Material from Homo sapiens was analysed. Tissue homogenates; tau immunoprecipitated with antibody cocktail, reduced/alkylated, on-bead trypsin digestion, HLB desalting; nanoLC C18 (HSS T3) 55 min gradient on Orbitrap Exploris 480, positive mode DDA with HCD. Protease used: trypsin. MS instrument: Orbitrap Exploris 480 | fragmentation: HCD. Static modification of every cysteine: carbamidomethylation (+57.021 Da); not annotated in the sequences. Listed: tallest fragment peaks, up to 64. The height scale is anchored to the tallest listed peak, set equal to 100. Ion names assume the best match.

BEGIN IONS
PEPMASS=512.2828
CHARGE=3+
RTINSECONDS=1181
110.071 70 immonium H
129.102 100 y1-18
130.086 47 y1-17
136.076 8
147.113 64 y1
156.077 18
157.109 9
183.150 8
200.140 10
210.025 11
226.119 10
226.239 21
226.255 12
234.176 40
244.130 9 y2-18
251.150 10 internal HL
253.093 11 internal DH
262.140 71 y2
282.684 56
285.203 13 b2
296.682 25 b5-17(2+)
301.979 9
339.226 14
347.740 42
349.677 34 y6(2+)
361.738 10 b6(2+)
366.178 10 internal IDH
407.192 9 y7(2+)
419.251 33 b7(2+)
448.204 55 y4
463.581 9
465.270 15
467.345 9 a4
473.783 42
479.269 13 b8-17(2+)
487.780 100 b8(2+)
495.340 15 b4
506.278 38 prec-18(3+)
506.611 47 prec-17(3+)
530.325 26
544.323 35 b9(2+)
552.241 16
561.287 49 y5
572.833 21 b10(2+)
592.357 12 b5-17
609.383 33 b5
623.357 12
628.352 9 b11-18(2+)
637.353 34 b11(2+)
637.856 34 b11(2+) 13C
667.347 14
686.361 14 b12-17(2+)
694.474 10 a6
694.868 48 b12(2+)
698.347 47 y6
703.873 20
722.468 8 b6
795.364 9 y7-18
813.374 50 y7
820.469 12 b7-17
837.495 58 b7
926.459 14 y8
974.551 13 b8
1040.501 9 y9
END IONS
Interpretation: RKPLNIDHLGEDK
Posterior probability: 99%
Mods: none; Monoisotopic mass: 1533.8263 Da; Mass error: +0.2 ppm; Share of listed intensity explained: 76%; Cleavages seen: 10 of 12; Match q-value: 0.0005; Organism: Homo sapiens